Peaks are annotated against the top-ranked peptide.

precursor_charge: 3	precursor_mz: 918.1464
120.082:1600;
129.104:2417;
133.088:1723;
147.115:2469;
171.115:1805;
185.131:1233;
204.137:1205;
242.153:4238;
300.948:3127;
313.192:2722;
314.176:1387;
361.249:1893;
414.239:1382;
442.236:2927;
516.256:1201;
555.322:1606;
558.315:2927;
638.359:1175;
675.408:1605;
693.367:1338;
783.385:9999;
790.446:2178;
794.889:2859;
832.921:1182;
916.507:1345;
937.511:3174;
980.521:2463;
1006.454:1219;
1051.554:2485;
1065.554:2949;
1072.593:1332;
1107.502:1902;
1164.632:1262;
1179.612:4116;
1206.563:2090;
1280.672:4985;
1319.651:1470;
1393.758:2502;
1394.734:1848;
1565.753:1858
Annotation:
* 147.115 = y1
* 204.137 = y2
* 693.367 = y7
* 980.521 = y10
* 1051.554 = y11
* 1164.632 = y12
* 794.889 = b15^2
* 129.104 = y1-H2O
Top candidate: DKATSNIC(cam)SNQALNALASSIAM(ox)ASLGK (confidence 60%)
Precursor neutral mass: 2751.417 Da
Likely also present: GALAELTNQFDSNLTIK (2+), giving b3 242.153, b4 313.192, y3 361.249, b5 442.236, b6 555.322, y6 675.408, y8 937.511, y10 1179.612

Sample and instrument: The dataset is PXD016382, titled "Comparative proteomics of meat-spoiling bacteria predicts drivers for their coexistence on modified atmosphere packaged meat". Experimental condition: material: bacterial cells; medium: meat simulation medium; time: exponential growth phase. The proteins were cleaved with trypsin. Fragmentation was carried out by HCD, with Q Exactive HF-X as the instrument.